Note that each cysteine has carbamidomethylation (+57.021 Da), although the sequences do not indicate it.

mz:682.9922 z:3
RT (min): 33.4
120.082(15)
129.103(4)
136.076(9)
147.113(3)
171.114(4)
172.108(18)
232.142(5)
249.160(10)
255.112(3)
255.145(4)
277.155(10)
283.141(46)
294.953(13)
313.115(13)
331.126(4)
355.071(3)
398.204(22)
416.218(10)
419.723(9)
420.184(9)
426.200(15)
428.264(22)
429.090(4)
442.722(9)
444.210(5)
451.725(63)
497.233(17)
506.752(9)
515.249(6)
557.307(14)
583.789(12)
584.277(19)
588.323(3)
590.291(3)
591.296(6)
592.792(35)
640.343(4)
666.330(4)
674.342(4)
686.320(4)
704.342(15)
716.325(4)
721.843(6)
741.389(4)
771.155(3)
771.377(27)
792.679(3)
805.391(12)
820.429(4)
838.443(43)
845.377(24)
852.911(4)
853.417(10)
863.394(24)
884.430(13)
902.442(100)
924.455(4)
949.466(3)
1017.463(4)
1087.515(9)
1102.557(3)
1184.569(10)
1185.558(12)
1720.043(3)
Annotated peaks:
* 232.142 = y2 +GR
* 428.264 = y4 +PV
* 557.307 = y5 +E
* 704.342 = y6 +M[Oxidation]
* 805.391 = y7 +T
* 902.442 = y8 +P
* 451.725 = y8 2+
* 1087.515 = y10 +GQ
* 1184.569 = y11 +P
* 592.792 = y11 2+
* 666.330 = y12 2+ +F
* 331.126 = b4
* 444.210 = b5 +I
* 515.249 = b6 +A
* 716.325 = b8 +SN
* 863.394 = b9 +F
* 1017.463 = b11 +PG
* 640.343 = y6-CH4SO
* 741.389 = y7-CH4SO
* 838.443 = y8-CH4SO
* 884.430 = y8-H2O
* 419.723 = y8-CH4SO 2+
* 442.722 = y8-H2O 2+
* 506.752 = y9-H2O 2+
* 583.789 = y11-H2O 2+
* 313.115 = b4-H2O
* 426.200 = b5-H2O
* 497.233 = b6-H2O
* 845.377 = b9-H2O
* 416.218 = a5
* 171.114 = int(GI)
* 283.141 = int(PGQ)
* 120.082 = imm. F
Shortlist: {"EGSGIASNFPGQPTM[Oxidation]EPVGR": 0.99}
Molecular formula: C86H135N25O31S
Intensity explained: 71%
Backbone bonds with an ion: 13 of 19
Neutral mass: 2045.955 Da
Residues the ladder does not order: E1-G4, S7-N8, P17-V18, G19-R20

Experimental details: Material from Homo sapiens was analysed. Digestion enzyme: trypsin. Peptides were fragmented with HCD.